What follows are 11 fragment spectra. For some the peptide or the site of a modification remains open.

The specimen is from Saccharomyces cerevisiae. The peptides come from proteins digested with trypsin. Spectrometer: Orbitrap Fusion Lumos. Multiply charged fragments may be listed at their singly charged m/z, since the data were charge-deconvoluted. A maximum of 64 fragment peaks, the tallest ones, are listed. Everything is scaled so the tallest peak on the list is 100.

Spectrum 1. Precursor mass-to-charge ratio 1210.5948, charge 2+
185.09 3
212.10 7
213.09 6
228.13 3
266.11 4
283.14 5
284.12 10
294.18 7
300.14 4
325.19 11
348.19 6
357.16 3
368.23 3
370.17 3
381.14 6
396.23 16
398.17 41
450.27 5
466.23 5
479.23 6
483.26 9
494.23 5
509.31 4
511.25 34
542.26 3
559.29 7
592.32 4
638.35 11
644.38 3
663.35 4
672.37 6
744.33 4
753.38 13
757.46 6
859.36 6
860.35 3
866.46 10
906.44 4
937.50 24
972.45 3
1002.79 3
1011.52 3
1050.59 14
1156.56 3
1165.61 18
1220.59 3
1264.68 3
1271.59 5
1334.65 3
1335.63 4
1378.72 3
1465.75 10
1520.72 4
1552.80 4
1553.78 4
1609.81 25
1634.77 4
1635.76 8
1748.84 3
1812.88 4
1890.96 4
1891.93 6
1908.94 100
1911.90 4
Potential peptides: {"IPNLAYIN(deam)WNDQSNLALMSNK": 0.80}
Fragment matches: b(3) at 325.19, y(3) at 348.19, y(4) at 479.23, b(5) at 509.31, y(5) at 592.32, a(6) at 644.38, y(6) at 663.35, b(6) at 672.37, y(11) at 1220.59, y(12) at 1334.65, y(13) at 1520.72, y(14) at 1635.76, y(15) at 1748.84, y(16) at 1911.90

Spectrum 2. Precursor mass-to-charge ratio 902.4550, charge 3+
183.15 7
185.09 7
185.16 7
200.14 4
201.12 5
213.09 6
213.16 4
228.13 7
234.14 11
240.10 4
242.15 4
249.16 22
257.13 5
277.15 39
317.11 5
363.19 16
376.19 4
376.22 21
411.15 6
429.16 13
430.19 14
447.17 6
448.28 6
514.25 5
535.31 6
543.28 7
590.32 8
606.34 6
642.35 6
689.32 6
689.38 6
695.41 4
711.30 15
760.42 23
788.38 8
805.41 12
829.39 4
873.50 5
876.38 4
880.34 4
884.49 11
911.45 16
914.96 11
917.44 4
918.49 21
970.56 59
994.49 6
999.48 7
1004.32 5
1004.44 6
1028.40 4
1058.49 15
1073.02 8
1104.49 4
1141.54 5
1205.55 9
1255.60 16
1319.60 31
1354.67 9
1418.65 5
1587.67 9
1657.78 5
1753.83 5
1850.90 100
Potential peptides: {"LYVISDNIIQQVNFM(ox)SW(diox)ASTLSK": 0.90}
Chemical formula: C121H189N29O39S
Share of listed intensity explained: 39%
Fragment matches: y(2) at 234.14, a(2) at 249.16, b(2) at 277.15, internal SDN at 317.11, b(3) at 376.22, internal ISDN at 430.19, y(4) at 448.28, y(5) at 535.31, y(6) at 606.34, b(7)-NH3 at 788.38, b(7) at 805.41, y(8) at 911.45, b(8) at 918.49, y(9)-CH4SO at 994.49, y(17)-NH3^2+ at 999.48, y(9) at 1058.49, y(10) at 1205.55, y(11)-CH4SO at 1255.60, y(11) at 1319.60, y(12)-CH4SO at 1354.67, y(12) at 1418.65

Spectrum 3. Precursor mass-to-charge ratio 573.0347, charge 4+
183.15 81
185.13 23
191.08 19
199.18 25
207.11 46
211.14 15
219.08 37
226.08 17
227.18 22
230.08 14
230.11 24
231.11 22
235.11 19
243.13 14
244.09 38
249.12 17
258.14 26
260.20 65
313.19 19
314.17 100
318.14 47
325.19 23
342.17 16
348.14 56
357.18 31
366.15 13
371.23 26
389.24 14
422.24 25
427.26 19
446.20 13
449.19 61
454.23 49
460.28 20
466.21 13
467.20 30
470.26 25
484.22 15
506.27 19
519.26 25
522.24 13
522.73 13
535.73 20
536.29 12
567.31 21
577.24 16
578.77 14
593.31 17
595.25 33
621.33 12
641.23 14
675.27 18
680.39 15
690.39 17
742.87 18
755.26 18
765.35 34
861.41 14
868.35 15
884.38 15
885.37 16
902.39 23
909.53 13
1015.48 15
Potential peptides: {"MSFTQPINEILILNDNFQK, carrying an aluminium ion in place of three protons (+23.958 Da) at an undetermined site": 0.90}
Fragment matches: a(2) at 191.08, b(2) at 219.08, y(2)-NH3 at 258.14, internal PIN at 325.19, b(3)-H2O at 348.14, internal INE at 357.18, b(3) at 366.15, y(3) at 422.24, b(4)-H2O at 449.19, internal PINE at 454.23, b(4) at 467.20, internal INEI at 470.26, y(4)-NH3 at 519.26, y(4) at 536.29, internal PINEI at 567.31, b(5)-H2O at 577.24, b(5) at 595.25, y(10)^2+ at 621.33, y(5) at 675.27, internal PINEIL at 680.39, y(12)^2+ at 742.87, y(7)-H2O at 884.38, y(7)-NH3 at 885.37, y(7) at 902.39, y(8) at 1015.48

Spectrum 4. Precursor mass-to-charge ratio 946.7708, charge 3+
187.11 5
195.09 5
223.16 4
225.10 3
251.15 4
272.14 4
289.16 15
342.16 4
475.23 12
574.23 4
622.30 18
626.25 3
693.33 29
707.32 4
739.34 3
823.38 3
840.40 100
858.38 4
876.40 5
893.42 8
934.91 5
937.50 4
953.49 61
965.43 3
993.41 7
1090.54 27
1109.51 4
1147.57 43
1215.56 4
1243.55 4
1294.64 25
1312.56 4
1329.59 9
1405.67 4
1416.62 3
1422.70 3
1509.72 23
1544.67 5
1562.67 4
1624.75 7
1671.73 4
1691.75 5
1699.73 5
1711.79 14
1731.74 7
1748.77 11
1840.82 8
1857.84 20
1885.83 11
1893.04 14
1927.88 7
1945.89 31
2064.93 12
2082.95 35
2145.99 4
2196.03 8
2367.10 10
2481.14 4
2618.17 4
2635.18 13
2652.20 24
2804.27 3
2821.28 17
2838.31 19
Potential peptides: {"SVGNNGNIHSFSDSQFGHIFAFGENR": 0.99}
Chemical formula: C124H176N38O40
Share of listed intensity explained: 88%
Fragment matches: b(2) at 187.11, internal GH at 195.09, internal IH-CO at 223.16, internal HS at 225.10, internal IH at 251.15, y(2)-NH3 at 272.14, y(2) at 289.16, internal FGH at 342.16, y(4) at 475.23, y(5) at 622.30, b(7)-NH3 at 626.25, y(6) at 693.33, b(8)-NH3 at 739.34, y(7)-NH3 at 823.38, y(7) at 840.40, b(9)-NH3 at 876.40, b(9) at 893.42, b(18)-NH3^2+ at 934.91, y(8) at 953.49, y(9) at 1090.54, b(11)-H2O at 1109.51, y(10) at 1147.57, y(11) at 1294.64, b(13)-NH3 at 1312.56, b(13) at 1329.59, y(12)-NH3 at 1405.67, b(14) at 1416.62, y(12) at 1422.70, y(13) at 1509.72, b(15) at 1544.67, y(14) at 1624.75, b(16) at 1691.75, y(15) at 1711.79, b(17)-NH3 at 1731.74, b(17) at 1748.77, a(18) at 1857.84, b(18) at 1885.83, y(17)-H2O at 1927.88, y(17) at 1945.89, y(18)-H2O at 2064.93, y(18) at 2082.95, b(20) at 2145.99, y(19) at 2196.03, y(21) at 2367.10, y(22) at 2481.14, y(24)-NH3 at 2635.18, y(24) at 2652.20, precursor at 2838.31

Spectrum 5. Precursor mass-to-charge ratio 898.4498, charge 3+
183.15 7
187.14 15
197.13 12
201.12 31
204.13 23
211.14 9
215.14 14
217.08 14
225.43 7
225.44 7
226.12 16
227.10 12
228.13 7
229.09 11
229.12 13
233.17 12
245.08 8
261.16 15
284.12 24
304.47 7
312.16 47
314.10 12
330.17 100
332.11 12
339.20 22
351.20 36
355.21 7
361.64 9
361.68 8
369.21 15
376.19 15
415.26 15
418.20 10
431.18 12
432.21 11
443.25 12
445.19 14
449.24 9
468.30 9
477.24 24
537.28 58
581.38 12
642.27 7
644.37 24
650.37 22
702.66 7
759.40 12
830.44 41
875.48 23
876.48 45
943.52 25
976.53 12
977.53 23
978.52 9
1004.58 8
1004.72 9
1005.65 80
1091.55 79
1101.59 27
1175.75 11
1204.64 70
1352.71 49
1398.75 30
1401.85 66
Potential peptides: {"DSEVQTVNMTTSPSLSALADILNER selected as M+2": 0.90}
Chemical formula: C111H187N31O44S
Share of listed intensity explained: 15%
Fragment matches: b(3)-H2O at 314.10, b(3) at 332.11, y(3) at 418.20, b(4) at 431.18, b(6)-H2O at 642.27, y(5) at 644.37, y(6) at 759.40, y(7) at 830.44, y(8) at 943.52, y(10) at 1101.59, y(13) at 1398.75

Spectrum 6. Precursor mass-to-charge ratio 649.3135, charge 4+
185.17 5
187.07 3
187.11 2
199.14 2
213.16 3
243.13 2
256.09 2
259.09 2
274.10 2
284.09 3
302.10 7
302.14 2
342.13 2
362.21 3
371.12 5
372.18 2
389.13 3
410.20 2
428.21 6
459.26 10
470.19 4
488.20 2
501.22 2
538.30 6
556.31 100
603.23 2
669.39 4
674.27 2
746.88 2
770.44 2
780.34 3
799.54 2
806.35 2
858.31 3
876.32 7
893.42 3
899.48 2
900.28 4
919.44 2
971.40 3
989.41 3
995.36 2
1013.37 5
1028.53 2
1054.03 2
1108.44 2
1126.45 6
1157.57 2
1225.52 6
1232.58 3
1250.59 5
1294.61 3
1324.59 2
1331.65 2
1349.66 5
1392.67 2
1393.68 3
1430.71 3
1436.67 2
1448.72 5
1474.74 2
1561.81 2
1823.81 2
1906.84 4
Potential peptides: {"DGESVDASDLLVVLEEETLPPSQK, carrying an aluminium ion in place of three protons (+23.958 Da) at an undetermined site": 0.90}
Fragment matches: internal LV-CO at 185.17, internal GE at 187.07, internal SV at 187.11, internal VV at 199.14, internal LV at 213.16, internal EE at 259.09, a(3) at 274.10, b(3)-H2O at 284.09, b(3) at 302.10, internal SVD at 302.14, y(3) at 362.21, b(4)-H2O at 371.12, b(4) at 389.13, internal PPSQ at 410.20, y(4) at 459.26, b(5)-H2O at 470.19, b(5) at 488.20, y(5)-H2O at 538.30, y(5) at 556.31, b(6) at 603.23, y(6) at 669.39, b(7) at 674.27, y(13)^2+ at 746.88, y(7) at 770.44, b(9)-H2O at 858.31, b(9) at 876.32, y(8) at 899.48, b(10)-H2O at 971.40, b(10) at 989.41, y(9) at 1028.53, y(19)^2+ at 1054.03, y(11) at 1294.61, y(12) at 1393.68, y(13)-H2O at 1474.74

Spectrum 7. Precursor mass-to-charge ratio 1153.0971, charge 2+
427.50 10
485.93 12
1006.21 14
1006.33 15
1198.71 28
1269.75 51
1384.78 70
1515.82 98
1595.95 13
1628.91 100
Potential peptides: {"GYDNQVIMN(deam)ASLQQLIEVLR": 0.90}
Chemical formula: C100H165N27O33S
Share of listed intensity explained: 84%
Fragment matches: y(10) at 1198.71, y(11) at 1269.75, y(12) at 1384.78, y(13) at 1515.82, y(14) at 1628.91

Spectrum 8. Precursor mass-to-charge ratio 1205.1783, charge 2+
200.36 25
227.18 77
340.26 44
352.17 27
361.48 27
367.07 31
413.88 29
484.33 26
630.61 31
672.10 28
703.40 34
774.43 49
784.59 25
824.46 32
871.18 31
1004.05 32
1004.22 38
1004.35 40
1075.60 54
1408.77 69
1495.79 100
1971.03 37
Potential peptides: {"LLIVSTSSISGYITSLALDSLQK": 0.90}
Chemical formula: C108H185N25O36
Share of listed intensity explained: 52%
Fragment matches: b(2) at 227.18, b(3) at 340.26, y(6) at 703.40, y(7) at 774.43, y(10) at 1075.60, y(13) at 1408.77, y(14) at 1495.79, y(19) at 1971.03

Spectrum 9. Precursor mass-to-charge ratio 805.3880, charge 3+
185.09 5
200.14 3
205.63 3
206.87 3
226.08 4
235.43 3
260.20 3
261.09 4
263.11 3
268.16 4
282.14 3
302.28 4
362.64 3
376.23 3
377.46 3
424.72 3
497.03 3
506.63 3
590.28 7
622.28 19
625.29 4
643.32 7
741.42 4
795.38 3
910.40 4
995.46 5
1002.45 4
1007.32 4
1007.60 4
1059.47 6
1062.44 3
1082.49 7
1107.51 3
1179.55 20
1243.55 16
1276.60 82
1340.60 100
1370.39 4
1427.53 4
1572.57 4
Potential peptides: no reliable match

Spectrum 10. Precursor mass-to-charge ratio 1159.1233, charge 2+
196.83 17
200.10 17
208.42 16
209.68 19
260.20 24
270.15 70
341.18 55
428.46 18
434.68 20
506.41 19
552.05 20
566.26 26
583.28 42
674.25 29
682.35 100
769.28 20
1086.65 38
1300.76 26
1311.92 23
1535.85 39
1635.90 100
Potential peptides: {"(fo)-QLAQNVTSFDVTNSQLAVLLK": 0.40}
Fragment matches: internal AQ at 200.10, y(2) at 260.20, b(2) at 270.15, b(3) at 341.18, b(5)-NH3 at 566.26, b(5) at 583.28, b(6) at 682.35, y(10) at 1086.65, y(12) at 1300.76, y(15) at 1635.90

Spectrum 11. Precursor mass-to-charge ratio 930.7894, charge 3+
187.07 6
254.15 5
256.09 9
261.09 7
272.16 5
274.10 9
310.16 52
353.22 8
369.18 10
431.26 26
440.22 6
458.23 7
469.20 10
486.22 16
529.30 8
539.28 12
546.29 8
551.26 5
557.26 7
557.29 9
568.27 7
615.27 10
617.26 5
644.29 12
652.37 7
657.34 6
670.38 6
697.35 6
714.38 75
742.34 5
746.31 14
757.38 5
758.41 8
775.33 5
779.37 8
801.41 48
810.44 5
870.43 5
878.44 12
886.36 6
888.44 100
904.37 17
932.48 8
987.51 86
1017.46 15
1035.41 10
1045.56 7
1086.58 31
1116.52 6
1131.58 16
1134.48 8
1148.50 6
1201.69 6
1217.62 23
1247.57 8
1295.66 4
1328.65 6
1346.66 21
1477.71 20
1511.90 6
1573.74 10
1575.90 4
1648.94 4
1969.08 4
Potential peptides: {"GESIAVLSAMK(bio)MEMVVSSPADGQVK": 0.90}
Chemical formula: C118H200N30O39S4
Share of listed intensity explained: 74%
Fragment matches: b(2) at 187.07, internal SIA-H2O at 254.15, b(3)-H2O at 256.09, internal ME at 261.09, internal SIA at 272.16, b(3) at 274.10, b(4)-H2O at 369.18, y(4) at 431.26, b(5)-H2O at 440.22, b(5) at 458.23, internal PADGQ at 469.20, internal MK(bio) at 486.22, a(6) at 529.30, b(6)-H2O at 539.28, y(5) at 546.29, internal AMK(bio) at 557.26, b(6) at 557.29, internal PADGQV at 568.27, internal K(bio)ME at 615.27, internal MK(bio)M at 617.26, internal SAMK(bio) at 644.29, b(7)-H2O at 652.37, b(11)^2+ at 657.34, b(7) at 670.38, y(7)-NH3 at 697.35, y(7) at 714.38, internal MK(bio)ME at 746.31, y(8) at 801.41, b(9)-H2O at 810.44, y(9)-H2O at 870.43, y(9) at 888.44, y(10) at 987.51, y(11) at 1086.58, y(12) at 1217.62, b(11)-H2O at 1295.66, y(13)-H2O at 1328.65, y(13) at 1346.66, y(14) at 1477.71, b(13) at 1573.74